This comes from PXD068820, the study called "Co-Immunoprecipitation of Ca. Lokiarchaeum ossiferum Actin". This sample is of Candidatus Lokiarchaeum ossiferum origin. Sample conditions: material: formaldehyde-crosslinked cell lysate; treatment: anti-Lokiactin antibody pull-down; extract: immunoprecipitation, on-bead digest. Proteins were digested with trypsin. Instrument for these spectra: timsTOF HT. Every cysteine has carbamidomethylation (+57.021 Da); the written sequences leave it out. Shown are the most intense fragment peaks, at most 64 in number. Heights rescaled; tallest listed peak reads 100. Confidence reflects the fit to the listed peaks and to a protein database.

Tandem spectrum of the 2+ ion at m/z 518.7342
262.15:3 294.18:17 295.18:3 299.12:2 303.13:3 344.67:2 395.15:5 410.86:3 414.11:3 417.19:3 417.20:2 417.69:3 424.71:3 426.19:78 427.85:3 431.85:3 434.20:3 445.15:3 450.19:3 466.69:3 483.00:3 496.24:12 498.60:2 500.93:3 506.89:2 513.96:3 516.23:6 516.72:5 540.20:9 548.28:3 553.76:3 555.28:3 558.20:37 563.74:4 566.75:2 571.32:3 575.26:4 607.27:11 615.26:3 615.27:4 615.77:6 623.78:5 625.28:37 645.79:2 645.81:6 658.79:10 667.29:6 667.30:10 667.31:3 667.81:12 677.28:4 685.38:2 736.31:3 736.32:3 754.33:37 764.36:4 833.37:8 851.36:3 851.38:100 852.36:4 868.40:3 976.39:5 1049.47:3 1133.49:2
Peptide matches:
1. ANPEESDFK	0.99
Mods: none | Formula: C44H65N11O18 | Monoisotopic mass: 1035.4509 Da | Cleavages seen: 5 of 8 | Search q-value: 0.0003
Peak labels: 294.18: y(2); 395.15: b(4)-17; 426.19: y(7)(2+); 496.24: y(4); 558.20: int. PEESD; 607.27: y(5)-18; 625.28: y(5); 736.32: y(6)-18; 754.33: y(6); 833.37: y(7)-18; 851.38: y(7)